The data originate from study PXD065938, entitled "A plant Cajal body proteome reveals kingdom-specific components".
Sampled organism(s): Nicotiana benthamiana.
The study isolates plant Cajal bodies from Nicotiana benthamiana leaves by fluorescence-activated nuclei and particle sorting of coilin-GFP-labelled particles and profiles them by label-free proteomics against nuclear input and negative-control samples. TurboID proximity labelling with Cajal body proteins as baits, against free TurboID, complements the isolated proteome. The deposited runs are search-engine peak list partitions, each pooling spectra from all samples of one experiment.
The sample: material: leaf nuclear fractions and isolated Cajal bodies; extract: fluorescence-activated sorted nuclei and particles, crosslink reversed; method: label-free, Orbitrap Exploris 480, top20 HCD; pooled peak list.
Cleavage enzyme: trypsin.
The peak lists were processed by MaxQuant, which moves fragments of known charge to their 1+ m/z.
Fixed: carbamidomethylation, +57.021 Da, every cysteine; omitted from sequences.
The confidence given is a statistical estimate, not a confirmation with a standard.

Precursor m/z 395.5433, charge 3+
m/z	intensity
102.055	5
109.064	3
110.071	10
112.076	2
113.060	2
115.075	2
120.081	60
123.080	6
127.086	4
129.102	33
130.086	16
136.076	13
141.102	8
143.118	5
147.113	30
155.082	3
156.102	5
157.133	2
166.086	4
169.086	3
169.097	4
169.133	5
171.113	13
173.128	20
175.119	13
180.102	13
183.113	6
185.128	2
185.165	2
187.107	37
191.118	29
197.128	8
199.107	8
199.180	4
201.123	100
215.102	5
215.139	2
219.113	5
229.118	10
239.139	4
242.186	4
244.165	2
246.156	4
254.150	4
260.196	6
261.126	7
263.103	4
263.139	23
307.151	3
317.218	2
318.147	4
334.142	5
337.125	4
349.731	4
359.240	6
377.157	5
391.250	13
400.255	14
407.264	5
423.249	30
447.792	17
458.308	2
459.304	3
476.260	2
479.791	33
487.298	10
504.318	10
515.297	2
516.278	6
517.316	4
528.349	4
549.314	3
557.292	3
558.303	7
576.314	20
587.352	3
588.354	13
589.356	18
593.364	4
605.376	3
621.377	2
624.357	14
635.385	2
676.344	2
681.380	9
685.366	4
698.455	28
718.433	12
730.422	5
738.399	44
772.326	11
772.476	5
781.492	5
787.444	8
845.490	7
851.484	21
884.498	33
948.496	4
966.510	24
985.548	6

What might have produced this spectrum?
AFDLGGHQIAR, high

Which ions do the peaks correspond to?
110.071: imm(H), 120.081: imm(F), 175.119: y(1), 191.118: a(2), 219.113: b(2), 246.156: y(2), 334.142: b(3), 359.240: y(3), 487.298: y(4), 557.292: y(10) 2+, 624.357: y(5), 681.380: y(6), 738.399: y(7), 851.484: y(8), 948.496: y(9)-H2O, 966.510: y(9)